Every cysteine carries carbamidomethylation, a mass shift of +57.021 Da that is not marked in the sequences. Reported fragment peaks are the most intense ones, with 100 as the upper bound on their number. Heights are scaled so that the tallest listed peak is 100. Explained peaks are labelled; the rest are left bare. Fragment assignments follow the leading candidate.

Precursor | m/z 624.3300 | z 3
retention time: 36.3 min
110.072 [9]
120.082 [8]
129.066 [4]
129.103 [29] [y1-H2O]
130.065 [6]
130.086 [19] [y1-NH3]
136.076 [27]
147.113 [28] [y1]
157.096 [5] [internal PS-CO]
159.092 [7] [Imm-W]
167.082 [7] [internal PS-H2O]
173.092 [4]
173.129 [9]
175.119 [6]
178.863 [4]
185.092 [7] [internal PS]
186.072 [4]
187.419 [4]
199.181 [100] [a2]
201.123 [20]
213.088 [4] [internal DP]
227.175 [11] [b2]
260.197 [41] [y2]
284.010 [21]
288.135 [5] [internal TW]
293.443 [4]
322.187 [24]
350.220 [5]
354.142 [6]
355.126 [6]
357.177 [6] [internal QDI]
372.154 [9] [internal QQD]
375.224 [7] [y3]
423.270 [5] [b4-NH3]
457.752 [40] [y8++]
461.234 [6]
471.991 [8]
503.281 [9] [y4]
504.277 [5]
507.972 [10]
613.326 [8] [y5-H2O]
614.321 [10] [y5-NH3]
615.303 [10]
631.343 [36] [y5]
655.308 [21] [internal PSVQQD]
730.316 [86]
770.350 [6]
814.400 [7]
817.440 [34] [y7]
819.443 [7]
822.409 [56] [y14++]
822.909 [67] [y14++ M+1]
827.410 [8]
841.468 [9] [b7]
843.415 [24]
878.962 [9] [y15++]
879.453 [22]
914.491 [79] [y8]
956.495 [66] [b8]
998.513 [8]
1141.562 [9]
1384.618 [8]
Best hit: LIGRTWNDPSVQQDIK selected as M+1
Certainty: 90%
Formula: C82H132N24O26
Calculated mass: 1868.9745 Da
Share of listed intensity explained: 65%
Source protein: Endoplasmic reticulum chaperone BiP (HSPA5, P11021)
Protein's organism: Homo sapiens
Precursor neutral mass: 1869.968 Da (M+1 peak)
Order not shown by the fragments: G3-N7, S10-V11

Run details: The analysed material came from Homo sapiens. Enzyme used for proteolysis: trypsin. Ions fragmented via HCD.